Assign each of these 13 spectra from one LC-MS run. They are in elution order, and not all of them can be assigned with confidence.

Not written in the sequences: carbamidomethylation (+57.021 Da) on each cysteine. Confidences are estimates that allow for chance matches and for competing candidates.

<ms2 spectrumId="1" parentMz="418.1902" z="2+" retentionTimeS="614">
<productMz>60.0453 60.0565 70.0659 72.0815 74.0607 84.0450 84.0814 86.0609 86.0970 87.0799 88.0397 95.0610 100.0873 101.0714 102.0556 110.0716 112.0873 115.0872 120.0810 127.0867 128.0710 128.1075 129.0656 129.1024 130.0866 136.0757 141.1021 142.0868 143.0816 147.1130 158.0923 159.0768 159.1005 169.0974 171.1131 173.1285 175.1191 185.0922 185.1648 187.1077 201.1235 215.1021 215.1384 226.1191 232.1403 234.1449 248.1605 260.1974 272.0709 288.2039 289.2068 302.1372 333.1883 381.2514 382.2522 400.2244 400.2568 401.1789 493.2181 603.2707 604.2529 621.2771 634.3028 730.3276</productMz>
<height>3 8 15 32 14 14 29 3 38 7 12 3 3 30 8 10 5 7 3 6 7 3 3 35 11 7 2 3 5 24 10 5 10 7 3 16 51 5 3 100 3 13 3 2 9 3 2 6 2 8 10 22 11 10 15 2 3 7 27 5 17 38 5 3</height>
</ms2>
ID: DVQCTGR (prob. 0.98)
Taxon: Homo sapiens
Labelled peaks: 72.0815: Imm-V, 74.0607: Imm-T, 84.0450: Imm-Q-NH3, 88.0397: a1, 101.0714: Imm-Q, 112.0873: Imm-R-NH3, 158.0923: y1-NH3, 159.0768: internal-TG, 175.1191: y1, 187.1077: a2, 215.1021: b2, 232.1403: y2, 302.1372: y5-H2O^2+, 333.1883: y3, 493.2181: y4, 603.2707: y5-H2O, 604.2529: y5-NH3, 621.2771: y5

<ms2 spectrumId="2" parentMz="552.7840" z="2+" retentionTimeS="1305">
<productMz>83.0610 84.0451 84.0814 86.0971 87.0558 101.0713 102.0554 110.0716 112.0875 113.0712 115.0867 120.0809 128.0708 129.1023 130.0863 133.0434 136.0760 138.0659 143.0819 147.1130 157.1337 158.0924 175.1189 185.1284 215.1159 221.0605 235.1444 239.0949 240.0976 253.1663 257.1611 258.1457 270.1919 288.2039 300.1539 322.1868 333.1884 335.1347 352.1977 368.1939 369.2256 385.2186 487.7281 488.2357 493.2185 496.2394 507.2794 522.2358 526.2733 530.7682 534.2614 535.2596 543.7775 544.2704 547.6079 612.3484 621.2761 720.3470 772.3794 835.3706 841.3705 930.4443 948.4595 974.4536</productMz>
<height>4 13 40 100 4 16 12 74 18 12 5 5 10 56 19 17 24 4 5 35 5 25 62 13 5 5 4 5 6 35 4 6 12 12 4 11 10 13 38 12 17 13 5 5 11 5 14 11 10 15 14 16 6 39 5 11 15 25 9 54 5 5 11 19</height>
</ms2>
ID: IRDVQCTGR (prob. 0.99)
Taxon: Homo sapiens
Labelled peaks: 84.0451: Imm-Q-NH3, 86.0971: Imm-L/I, 101.0713: Imm-Q, 112.0875: Imm-R-NH3, 133.0434: Imm-C(cam), 158.0924: y1-NH3, 175.1189: y1, 215.1159: y2-NH3, 253.1663: b2-NH3, 270.1919: b2, 333.1884: y3, 368.1939: b3-NH3, 385.2186: b3, 487.7281: y8-NH3^2+, 493.2185: y4, 496.2394: y8^2+, 543.7775: prec-H2O^2+, 544.2704: prec-NH3^2+, 612.3484: b5, 621.2761: y5, 720.3470: y6, 772.3794: b6, 835.3706: y7, 930.4443: b8, 974.4536: y8-NH3

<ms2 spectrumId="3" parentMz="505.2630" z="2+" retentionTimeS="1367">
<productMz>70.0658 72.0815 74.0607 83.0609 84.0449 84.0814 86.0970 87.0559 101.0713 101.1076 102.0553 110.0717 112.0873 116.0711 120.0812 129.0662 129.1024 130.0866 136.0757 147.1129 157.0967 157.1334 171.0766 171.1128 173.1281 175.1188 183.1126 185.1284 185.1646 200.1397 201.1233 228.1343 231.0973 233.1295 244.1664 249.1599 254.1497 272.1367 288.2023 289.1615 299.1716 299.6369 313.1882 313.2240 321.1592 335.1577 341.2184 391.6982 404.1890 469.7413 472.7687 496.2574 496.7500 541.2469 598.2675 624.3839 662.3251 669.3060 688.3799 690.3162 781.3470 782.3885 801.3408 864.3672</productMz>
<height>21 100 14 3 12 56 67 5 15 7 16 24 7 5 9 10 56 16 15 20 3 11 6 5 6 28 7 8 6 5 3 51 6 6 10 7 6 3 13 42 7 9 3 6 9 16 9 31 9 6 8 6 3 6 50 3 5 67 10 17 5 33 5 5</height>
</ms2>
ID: AGVLAGHDNR (prob. 0.99)
Labelled peaks: 72.0815: Imm-V, 86.0970: Imm-L/I, 87.0559: Imm-N, 101.0713: a2, 110.0717: Imm-H, 112.0873: Imm-R-NH3, 129.0662: b2, 129.1024: internal-GV-CO, 157.0967: internal-GV, 157.1334: internal-LA-CO, 175.1188: y1, 185.1284: internal-LA, 200.1397: a3, 228.1343: b3, 272.1367: y2-NH3, 289.1615: y2, 299.6369: y5^2+, 313.2240: a4, 335.1577: y6^2+, 341.2184: b4, 391.6982: y7^2+, 404.1890: y3, 469.7413: y9^2+, 496.2574: prec-H2O^2+, 496.7500: prec-NH3^2+, 541.2469: y4, 598.2675: y5, 669.3060: y6, 782.3885: y7

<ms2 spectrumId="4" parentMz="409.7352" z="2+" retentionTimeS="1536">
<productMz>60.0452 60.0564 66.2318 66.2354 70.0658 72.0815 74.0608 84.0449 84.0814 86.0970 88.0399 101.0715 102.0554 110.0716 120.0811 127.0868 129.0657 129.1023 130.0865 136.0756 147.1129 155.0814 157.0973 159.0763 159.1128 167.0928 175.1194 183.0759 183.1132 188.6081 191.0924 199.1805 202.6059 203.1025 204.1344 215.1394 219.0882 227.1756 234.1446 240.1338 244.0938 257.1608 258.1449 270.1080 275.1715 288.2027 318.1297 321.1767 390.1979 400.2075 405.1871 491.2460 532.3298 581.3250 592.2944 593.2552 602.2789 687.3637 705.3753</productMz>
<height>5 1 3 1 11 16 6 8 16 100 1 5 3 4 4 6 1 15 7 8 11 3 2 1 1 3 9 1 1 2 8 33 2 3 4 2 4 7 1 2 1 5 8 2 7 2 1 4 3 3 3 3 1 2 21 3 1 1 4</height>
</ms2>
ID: LLTTDQK (prob. 0.99)
Taxon: Homo sapiens
Labelled peaks: 74.0608: Imm-T, 84.0449: Imm-Q-NH3, 84.0814: Imm-K-NH3, 86.0970: Imm-L/I, 88.0399: Imm-D, 101.0715: Imm-Q, 129.1023: y1-H2O, 130.0865: y1-NH3, 147.1129: y1, 199.1805: a2, 203.1025: internal-TT, 215.1394: internal-LT, 227.1756: b2, 244.0938: internal-DQ, 257.1608: y2-H2O, 258.1449: y2-NH3, 275.1715: y2, 318.1297: internal-TTD, 390.1979: y3, 491.2460: y4, 592.2944: y5, 687.3637: y6-H2O, 705.3753: y6

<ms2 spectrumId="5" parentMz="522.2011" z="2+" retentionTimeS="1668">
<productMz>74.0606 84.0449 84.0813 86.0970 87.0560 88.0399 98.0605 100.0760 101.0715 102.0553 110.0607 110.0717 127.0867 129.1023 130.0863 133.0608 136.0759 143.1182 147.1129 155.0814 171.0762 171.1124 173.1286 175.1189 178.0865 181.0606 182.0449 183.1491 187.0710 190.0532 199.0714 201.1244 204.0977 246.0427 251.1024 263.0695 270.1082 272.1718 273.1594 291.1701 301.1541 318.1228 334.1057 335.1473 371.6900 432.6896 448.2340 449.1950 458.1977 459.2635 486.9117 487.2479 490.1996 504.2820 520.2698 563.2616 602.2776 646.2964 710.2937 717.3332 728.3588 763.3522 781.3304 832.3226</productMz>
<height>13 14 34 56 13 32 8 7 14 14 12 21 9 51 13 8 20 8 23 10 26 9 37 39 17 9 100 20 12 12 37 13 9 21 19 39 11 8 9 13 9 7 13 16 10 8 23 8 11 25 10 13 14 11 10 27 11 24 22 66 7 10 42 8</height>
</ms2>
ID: DM[+15.9949]AM[+15.9949]DLCR (prob. 0.99)
Taxon: Homo sapiens
Labelled peaks: 86.0970: Imm-L/I, 88.0399: a1, 175.1189: y1, 199.0714: b2-CH4SO, 263.0695: b2, 270.1082: b3-CH4SO, 318.1228: y2-NH3, 334.1057: b3, 335.1473: y2, 448.2340: y3, 490.1996: prec-CH4SO^2+, 563.2616: y4, 646.2964: y5-CH4SO, 710.2937: y5, 717.3332: y6-CH4SO, 781.3304: y6

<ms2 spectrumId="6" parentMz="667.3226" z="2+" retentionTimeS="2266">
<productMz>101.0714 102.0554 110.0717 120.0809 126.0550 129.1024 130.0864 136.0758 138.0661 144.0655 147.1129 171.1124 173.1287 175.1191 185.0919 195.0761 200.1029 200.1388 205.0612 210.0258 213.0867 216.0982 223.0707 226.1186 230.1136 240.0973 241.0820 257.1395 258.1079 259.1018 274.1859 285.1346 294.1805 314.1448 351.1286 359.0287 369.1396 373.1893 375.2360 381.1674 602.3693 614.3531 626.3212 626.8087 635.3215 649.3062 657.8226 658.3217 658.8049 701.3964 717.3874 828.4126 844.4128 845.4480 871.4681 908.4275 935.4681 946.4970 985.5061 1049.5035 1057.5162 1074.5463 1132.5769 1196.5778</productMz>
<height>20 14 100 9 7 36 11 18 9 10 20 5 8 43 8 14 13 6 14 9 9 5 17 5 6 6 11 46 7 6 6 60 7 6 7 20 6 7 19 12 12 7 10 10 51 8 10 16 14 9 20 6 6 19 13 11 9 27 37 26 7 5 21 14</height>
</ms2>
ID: HFNSM[+15.9949]SGPATLR (prob. 0.99)
Taxon: Homo sapiens
Labelled peaks: 110.0717: Imm-H, 120.0809: Imm-F, 175.1191: y1, 226.1186: internal-GPA, 257.1395: a2, 285.1346: b2, 381.1674: b3-H2O, 614.3531: y6, 635.3215: prec-CH4SO^2+, 658.3217: prec-H2O^2+, 658.8049: prec-NH3^2+, 701.3964: y7, 871.4681: y9-CH4SO, 935.4681: y9, 985.5061: y10-CH4SO, 1049.5035: y10, 1132.5769: y11-CH4SO, 1196.5778: y11

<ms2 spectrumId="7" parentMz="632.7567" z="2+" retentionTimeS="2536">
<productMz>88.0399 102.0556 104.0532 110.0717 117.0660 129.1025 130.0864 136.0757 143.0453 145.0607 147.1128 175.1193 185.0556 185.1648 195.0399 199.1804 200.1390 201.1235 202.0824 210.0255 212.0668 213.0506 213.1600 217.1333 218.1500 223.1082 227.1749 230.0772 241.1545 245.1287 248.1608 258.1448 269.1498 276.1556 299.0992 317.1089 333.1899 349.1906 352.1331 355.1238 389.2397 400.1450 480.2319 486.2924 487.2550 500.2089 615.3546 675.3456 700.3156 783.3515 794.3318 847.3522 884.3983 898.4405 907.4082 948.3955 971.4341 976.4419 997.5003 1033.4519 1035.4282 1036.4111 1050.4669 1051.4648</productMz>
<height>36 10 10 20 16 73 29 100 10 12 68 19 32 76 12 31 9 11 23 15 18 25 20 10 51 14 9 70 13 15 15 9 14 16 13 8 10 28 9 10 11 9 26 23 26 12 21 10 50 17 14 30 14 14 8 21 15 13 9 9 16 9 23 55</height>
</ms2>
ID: DNSTM[+15.9949]GYMMAK (prob. 0.99)
Labelled peaks: 88.0399: a1, 104.0532: Imm-M, 129.1025: y1-H2O, 130.0864: y1-NH3, 136.0757: Imm-Y, 147.1128: y1, 200.1390: y2-H2O, 201.1235: y2-NH3, 202.0824: a2, 212.0668: b2-H2O, 213.0506: b2-NH3, 218.1500: y2, 230.0772: b2, 299.0992: b3-H2O, 317.1089: b3, 349.1906: y3, 352.1331: internal-GYM, 400.1450: b4-H2O, 480.2319: y4, 700.3156: y6, 783.3515: y7-CH4SO, 847.3522: y7, 884.3983: y8-CH4SO, 948.3955: y8, 971.4341: y9-CH4SO, 1035.4282: y9

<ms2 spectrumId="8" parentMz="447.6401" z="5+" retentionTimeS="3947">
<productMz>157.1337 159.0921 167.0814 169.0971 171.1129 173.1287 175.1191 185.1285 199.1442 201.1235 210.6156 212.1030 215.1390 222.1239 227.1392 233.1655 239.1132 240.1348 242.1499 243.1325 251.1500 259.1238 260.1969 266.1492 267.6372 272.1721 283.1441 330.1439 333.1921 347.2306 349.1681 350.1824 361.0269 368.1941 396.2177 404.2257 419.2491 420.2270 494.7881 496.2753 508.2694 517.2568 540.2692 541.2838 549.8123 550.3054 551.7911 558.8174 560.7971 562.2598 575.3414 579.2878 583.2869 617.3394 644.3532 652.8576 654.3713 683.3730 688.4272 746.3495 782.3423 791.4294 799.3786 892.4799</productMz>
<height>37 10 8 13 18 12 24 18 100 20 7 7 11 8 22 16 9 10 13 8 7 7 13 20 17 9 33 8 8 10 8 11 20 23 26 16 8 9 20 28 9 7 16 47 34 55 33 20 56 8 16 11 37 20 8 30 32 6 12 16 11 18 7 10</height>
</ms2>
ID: EKQPNYGLAIEVTHLHQTR (prob. 0.99)
Taxon: Homo sapiens
Labelled peaks: 175.1191: y1, 240.1348: b2-H2O, 242.1499: internal-GLA, 368.1941: b3-H2O, 396.2177: y6^2+, 404.2257: y3, 496.2753: y8^2+, 541.2838: y4, 551.7911: y9-H2O^2+, 560.7971: y9^2+, 579.2878: b5-H2O, 617.3394: y10^2+, 652.8576: y11^2+, 654.3713: y5, 791.4294: y6, 799.3786: b7-H2O, 892.4799: y7

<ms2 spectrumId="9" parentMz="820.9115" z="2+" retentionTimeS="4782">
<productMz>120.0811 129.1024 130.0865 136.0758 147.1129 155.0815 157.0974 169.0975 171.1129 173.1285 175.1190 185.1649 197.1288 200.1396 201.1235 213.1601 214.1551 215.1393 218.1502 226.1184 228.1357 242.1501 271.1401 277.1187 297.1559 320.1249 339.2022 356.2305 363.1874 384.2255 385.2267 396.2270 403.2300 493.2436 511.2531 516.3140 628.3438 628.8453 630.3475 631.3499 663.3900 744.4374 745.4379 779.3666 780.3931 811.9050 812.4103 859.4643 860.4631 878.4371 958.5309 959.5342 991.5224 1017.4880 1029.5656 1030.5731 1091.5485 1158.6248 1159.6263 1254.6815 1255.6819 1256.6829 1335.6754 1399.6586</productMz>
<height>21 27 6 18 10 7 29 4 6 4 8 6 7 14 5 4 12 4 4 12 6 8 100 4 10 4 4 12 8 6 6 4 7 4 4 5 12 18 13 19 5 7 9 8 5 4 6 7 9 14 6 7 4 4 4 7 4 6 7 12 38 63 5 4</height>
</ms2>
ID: QIFGDQALM[+15.9949]RPTTF (prob. 0.45)
Labelled peaks: 120.0811: Imm-F, 214.1551: a2, 242.1501: b2, 811.9050: prec-H2O^2+, 812.4103: prec-NH3^2+, 1335.6754: y12-CH4SO, 1399.6586: y12

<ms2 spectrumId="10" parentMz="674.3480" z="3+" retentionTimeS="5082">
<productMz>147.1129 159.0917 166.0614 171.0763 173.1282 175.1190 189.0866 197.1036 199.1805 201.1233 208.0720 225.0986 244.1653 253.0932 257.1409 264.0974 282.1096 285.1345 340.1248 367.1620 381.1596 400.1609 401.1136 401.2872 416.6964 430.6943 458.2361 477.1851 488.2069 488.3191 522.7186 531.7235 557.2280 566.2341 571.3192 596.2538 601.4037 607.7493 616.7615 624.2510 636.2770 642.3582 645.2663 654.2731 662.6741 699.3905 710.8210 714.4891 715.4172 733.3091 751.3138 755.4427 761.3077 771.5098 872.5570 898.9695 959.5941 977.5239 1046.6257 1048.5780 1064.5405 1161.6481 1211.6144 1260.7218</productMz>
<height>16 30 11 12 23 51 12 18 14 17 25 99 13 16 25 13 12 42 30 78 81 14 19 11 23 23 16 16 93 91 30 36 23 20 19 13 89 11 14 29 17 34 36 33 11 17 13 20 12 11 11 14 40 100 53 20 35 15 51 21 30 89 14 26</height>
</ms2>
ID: SHDHFHVDSSTGLISLLR (prob. 0.99)
Taxon: Homo sapiens
Labelled peaks: 171.0763: internal-ST-H2O, 173.1282: internal-IS-CO, 175.1190: y1, 189.0866: internal-ST, 197.1036: a2, 201.1233: internal-IS, 225.0986: b2, 253.0932: internal-HD, 257.1409: internal-HF-CO, 285.1345: internal-HF, 340.1248: b3, 381.1596: b6^2+, 400.1609: internal-DHF, 401.2872: y3, 430.6943: b7^2+, 477.1851: b4, 488.2069: b8^2+, 488.3191: y4, 522.7186: b9-H2O^2+, 531.7235: b9^2+, 566.2341: b10-H2O^2+, 596.2538: a5, 601.4037: y5, 616.7615: b11-H2O^2+, 624.2510: b5, 645.2663: b12-H2O^2+, 654.2731: b12^2+, 699.3905: y13^2+, 710.8210: b13^2+, 714.4891: y6, 761.3077: b6, 771.5098: y7, 872.5570: y8, 898.9695: y16^2+, 959.5941: y9, 1046.6257: y10, 1161.6481: y11, 1260.7218: y12

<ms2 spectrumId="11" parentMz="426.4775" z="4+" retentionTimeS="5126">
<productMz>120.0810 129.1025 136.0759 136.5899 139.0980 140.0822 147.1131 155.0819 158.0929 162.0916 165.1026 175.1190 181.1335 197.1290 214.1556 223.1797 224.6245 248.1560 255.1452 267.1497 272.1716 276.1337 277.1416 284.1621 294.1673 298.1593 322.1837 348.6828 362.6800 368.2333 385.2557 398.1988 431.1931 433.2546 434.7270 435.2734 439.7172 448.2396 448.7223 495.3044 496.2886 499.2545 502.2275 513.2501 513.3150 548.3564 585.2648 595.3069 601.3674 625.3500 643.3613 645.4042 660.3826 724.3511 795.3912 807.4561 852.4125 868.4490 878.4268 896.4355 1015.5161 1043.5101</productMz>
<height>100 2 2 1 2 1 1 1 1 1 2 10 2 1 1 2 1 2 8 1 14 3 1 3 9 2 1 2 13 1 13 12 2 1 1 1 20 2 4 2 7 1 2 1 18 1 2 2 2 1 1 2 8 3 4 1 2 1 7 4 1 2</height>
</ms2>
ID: RHPGFEATFFQLPR (prob. 0.99)
Taxon: Homo sapiens
Labelled peaks: 120.0810: Imm-F, 136.5899: y2^2+, 155.0819: internal-PG, 158.0929: y1-NH3, 175.1190: y1, 224.6245: b4^2+, 255.1452: y2-NH3, 272.1716: y2, 276.1337: internal-FQ, 277.1416: b2-NH3, 294.1673: b2, 298.1593: b5^2+, 322.1837: y5-NH3^2+, 362.6800: b6^2+, 368.2333: y3-NH3, 385.2557: y3, 398.1988: b7^2+, 431.1931: internal-PGFE, 439.7172: b8-H2O^2+, 448.2396: b4, 448.7223: b8^2+, 495.3044: y4-H2O, 496.2886: y4-NH3, 502.2275: internal-PGFEA, 513.2501: b9-H2O^2+, 513.3150: y4, 595.3069: b5, 643.3613: y5-NH3, 660.3826: y5, 724.3511: b6, 795.3912: b7, 807.4561: y6, 878.4268: b8-H2O, 896.4355: b8, 1015.5161: a9, 1043.5101: b9

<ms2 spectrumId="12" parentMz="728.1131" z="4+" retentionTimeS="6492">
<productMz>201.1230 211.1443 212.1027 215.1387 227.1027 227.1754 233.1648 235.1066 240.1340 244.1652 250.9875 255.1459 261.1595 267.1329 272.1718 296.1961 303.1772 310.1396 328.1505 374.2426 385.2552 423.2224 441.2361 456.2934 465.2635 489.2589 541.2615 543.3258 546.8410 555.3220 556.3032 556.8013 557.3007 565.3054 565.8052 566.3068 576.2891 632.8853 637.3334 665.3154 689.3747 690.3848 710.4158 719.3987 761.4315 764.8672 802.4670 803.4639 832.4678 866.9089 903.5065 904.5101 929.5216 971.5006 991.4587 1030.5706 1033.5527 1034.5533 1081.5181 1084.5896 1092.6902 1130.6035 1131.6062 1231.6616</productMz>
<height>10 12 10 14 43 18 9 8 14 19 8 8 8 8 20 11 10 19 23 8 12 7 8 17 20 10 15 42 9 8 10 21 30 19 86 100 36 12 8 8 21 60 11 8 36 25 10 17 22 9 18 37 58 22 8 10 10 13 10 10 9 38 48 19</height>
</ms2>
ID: KEEHLSIEDFTQAFGM[+15.9949]TPAAFSALPR (prob. 0.99)
Taxon: Homo sapiens
Labelled peaks: 240.1340: b2-H2O, 255.1459: y2-NH3, 272.1718: y2, 385.2552: y3, 456.2934: y4, 465.2635: y9^2+, 541.2615: b9^2+, 543.3258: y5, 637.3334: b5, 665.3154: b11^2+, 761.4315: y7, 764.8672: b13^2+, 832.4678: y8, 866.9089: b15^2+, 929.5216: y9, 1030.5706: y10, 1081.5181: b9

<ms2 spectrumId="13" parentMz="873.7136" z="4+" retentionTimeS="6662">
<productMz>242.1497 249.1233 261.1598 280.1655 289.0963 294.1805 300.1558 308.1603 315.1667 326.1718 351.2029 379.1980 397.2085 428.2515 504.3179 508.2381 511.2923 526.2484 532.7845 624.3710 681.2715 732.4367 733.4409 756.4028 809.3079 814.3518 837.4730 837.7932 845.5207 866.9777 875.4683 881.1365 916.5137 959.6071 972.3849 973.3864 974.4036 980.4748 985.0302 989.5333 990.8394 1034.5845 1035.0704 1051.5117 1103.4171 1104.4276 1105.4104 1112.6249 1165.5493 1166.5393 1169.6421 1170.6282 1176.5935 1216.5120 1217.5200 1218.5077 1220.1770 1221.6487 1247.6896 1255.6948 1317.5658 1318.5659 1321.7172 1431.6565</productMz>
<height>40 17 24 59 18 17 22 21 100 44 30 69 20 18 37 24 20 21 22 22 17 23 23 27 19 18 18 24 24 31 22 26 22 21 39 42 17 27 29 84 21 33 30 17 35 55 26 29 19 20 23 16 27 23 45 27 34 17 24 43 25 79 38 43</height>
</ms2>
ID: EPVAEPDIMATNGVVHVITNVLQPPANRPQER (prob. 0.90)
Taxon: Homo sapiens
Labelled peaks: 300.1558: internal-VAE, 308.1603: b3-H2O, 315.1667: internal-TNV, 326.1718: b3, 379.1980: b4-H2O, 397.2085: b4, 428.2515: internal-VITN, 508.2381: b5-H2O, 526.2484: b5, 532.7845: y9^2+, 837.4730: y23^3+, 866.9777: y15^2+, 881.1365: y24^3+, 916.5137: y16^2+, 985.0302: y17^2+, 989.5333: y27^3+, 1034.5845: y18^2+, 1112.6249: y20^2+, 1169.6421: y21^2+, 1220.1770: y22^2+, 1255.6948: y23^2+

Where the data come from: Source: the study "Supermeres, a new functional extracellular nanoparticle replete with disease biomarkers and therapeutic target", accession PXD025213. Sample source (organism): Homo sapiens. Proteins were subjected to digestion with trypsin. For these measurements the instrument was Q Exactive Plus and fragmentation was done by HCD.